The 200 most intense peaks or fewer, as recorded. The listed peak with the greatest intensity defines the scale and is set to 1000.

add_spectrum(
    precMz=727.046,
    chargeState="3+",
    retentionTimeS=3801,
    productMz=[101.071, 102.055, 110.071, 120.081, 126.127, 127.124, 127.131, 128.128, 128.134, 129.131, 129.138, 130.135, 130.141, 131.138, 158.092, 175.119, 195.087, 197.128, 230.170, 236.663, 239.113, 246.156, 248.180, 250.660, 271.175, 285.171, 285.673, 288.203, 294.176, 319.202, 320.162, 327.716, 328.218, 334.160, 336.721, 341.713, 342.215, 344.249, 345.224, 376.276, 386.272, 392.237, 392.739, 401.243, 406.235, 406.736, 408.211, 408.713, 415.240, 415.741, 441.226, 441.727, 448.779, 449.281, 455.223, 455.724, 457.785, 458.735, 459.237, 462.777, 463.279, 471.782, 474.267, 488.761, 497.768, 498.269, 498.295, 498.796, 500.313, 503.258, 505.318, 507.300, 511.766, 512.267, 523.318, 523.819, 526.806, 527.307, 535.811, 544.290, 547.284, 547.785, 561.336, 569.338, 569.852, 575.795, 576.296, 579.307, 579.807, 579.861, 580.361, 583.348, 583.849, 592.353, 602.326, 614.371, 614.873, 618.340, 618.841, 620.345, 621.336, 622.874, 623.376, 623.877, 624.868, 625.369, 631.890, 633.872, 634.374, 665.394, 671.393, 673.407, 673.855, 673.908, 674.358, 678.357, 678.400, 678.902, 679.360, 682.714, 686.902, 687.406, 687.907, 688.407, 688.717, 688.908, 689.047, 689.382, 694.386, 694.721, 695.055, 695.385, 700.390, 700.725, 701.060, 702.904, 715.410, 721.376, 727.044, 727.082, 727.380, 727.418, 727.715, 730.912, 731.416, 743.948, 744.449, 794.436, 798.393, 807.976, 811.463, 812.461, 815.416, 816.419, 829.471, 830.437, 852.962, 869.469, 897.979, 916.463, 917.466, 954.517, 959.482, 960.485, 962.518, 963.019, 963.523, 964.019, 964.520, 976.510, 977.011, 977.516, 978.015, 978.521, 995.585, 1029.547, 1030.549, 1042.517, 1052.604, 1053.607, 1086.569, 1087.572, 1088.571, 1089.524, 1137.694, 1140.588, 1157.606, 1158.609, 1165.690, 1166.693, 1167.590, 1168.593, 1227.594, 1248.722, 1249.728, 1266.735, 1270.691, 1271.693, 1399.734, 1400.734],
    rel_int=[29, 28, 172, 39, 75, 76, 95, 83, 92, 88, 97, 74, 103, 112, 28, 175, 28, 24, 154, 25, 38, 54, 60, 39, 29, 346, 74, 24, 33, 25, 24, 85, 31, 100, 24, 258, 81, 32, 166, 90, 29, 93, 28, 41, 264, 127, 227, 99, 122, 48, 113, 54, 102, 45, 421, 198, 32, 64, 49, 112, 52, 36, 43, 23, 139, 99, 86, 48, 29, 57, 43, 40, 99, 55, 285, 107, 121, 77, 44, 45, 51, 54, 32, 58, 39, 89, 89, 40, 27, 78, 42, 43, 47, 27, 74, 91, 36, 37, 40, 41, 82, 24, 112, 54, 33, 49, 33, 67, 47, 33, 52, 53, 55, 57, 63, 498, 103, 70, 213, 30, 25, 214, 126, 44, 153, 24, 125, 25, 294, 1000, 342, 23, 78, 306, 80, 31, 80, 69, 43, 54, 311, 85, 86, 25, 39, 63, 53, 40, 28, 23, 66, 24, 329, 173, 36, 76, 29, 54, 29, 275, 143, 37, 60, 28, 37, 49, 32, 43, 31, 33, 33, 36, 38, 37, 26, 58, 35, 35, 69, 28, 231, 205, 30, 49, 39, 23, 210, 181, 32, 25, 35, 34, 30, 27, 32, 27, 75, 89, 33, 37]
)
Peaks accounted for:
102.06,immonium E
110.07,immonium H
120.08,immonium F
126.13,tag reporter
127.12,tag reporter
127.13,tag reporter
128.13,tag reporter
128.13,tag reporter
129.13,tag reporter
129.14,tag reporter
130.14,tag reporter
130.14,tag reporter
131.14,tag reporter
158.09,y1-17
175.12,y1
195.09,internal-HG
230.17,intact tag
239.11,internal-TH
250.66,b2^2
271.18,y2-17
285.17,b3-98^2
285.67,b3-98^2+i
288.20,y2
334.16,b3^2
341.71,b4-98^2
342.22,b4-98^2+i
345.22,y3
386.27,b1
406.24,b5-98^2
406.74,b5-98^2+i
408.21,y7^2
408.71,y7^2+i
455.22,b5^2
455.72,b5^2+i
458.74,y8^2
459.24,y8^2+i
462.78,b6-98^2
463.28,b6-98^2+i
474.27,y4
498.30,b7-98^2
498.80,b7-98^2+i
500.31,b2
511.77,b6^2
512.27,b6^2+i
526.81,b8-98^2
527.31,b8-98^2+i
547.28,b7^2
547.79,b7^2+i
569.34,b3-98
575.80,b8^2
576.30,b8^2+i
579.31,y11^2
579.81,y11^2+i
583.35,b9-98^2
583.85,b9-98^2+i
621.34,y5
633.87,b10-98^2
634.37,b10-98^2+i
673.86,b10-18^2
674.36,b10-18^2+i
678.36,y6
679.36,y6+i
694.39,prec-98^3
721.38,prec-17^3
727.04,prec^3
730.91,b12-98^2
731.42,b12-98^2+i
798.39,y7-17
811.46,b5-98
812.46,b5-98+i
815.42,y7
816.42,y7+i
916.46,y8
917.47,y8+i
995.59,b7-98
1029.55,y9
1030.55,y9+i
1052.60,b8-98
1053.61,b8-98+i
1086.57,y10
1087.57,y10+i
1088.57,y10+2i
1140.59,y11-17
1157.61,y11
1158.61,y11+i
1165.69,b9-98
1166.69,b9-98+i
1266.74,b10-98
1270.69,y12
1271.69,y12+i
1399.73,y13
1400.73,y13+i
Call: [+229.1629]-RNS[+79.9663]IEIAGLTHGFEGLR, near certain
Chemical formula: C89[13C]4H153N27[15N]O30P; Calculated mass: 2178.1150 Da; Bond coverage: 16 of 16; Protein: Tyrosine-protein phosphatase non-receptor type 21 (Ptpn21, Q62136); Species: Mus musculus
Further peaks fit a co-eluting peptide: [+229.1629]-K[+229.1629]LETDISQIQGEM[+15.9949]EDIVQEAR/4 at m/z 727.39, with y2 246.16, y4 503.26, y5 602.33, y6 715.41, y7 830.44, y8 959.48

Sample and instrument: Sampled organism(s): Mus musculus. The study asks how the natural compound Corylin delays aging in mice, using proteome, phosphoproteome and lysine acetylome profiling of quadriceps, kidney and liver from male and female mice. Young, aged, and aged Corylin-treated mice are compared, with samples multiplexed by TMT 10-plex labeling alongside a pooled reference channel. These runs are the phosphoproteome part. Recorded for this sample: strain: C57BL/6J; material: quadriceps muscle; extract: TiO2 phosphopeptide enrichment (acetyl-lysine flow-through); sex: male; mixed groups: young, aged, aged + Corylin, pooled reference. The protease here was trypsin. Instrument | Orbitrap Fusion Lumos.